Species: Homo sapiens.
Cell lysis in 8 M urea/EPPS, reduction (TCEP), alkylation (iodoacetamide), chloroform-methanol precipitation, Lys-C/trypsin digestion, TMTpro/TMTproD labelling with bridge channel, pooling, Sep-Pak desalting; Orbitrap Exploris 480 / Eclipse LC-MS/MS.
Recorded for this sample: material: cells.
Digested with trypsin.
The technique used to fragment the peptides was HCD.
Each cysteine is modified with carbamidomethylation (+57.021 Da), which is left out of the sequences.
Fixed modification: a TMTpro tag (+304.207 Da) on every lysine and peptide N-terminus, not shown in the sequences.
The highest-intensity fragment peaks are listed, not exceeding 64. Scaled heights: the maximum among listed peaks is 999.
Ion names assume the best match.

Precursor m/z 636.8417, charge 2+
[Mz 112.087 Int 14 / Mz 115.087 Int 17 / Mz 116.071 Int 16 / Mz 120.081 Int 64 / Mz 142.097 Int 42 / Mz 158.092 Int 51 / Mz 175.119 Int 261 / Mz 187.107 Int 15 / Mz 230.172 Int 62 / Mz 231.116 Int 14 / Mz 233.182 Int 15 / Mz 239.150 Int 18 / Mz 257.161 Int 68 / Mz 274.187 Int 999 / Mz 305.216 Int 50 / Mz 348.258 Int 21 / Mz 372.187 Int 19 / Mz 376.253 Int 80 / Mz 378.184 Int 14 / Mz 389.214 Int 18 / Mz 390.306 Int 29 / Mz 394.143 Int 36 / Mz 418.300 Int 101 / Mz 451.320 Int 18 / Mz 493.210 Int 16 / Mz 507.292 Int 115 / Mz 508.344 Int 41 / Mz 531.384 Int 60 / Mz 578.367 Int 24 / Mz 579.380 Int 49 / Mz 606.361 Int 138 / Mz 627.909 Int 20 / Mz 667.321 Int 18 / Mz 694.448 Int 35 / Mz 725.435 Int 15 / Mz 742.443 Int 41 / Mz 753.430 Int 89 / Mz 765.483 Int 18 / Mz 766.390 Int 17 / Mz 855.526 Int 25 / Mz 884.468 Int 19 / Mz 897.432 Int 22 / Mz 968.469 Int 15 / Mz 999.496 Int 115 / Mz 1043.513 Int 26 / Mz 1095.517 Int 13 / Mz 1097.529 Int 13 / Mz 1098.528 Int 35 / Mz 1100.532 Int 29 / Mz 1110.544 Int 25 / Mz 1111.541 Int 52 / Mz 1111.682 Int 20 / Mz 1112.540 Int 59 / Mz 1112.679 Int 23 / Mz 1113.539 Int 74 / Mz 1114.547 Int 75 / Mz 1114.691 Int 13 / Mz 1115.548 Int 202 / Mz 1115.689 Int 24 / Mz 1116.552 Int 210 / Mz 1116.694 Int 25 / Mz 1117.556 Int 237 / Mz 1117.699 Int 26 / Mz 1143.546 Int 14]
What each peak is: 175.119: y1+ | 274.187: y2+ | 389.214: y3+ | 667.321: y5+ | 766.390: y6+ | 897.432: y7+ | 376.253: b1+ | 507.292: b2+ | 606.361: b3+ | 753.430: b4+ | 884.468: b5+ | 999.496: b6+ | 158.092: y1-NH3+ | 257.161: y2-NH3+ | 372.187: y3-NH3+ | 348.258: a1+ | 578.367: a3+ | 725.435: a4+ | 231.116: internal-MV | 378.184: internal-MVF | 394.143: internal-FMD | 493.210: internal-VFMD | 112.087: immonium R-NH3 | 120.081: immonium F | 305.216: whole tag
Interpretation: AMVFMDVR
P(correct): 99%
Alternatives: none
PTMs: only the fixed ones
Precursor mass error: -0.2 ppm
Intensity explained: 56%
Bonds covered: 7 of 7
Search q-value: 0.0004
Source protein: Intermembrane lipid transfer protein VPS13A (VPS13A, Q96RL7)
Residues: 753-760
Taxon: Homo sapiens
Measured neutral mass: 1271.669 Da
Stretches of unproven order: none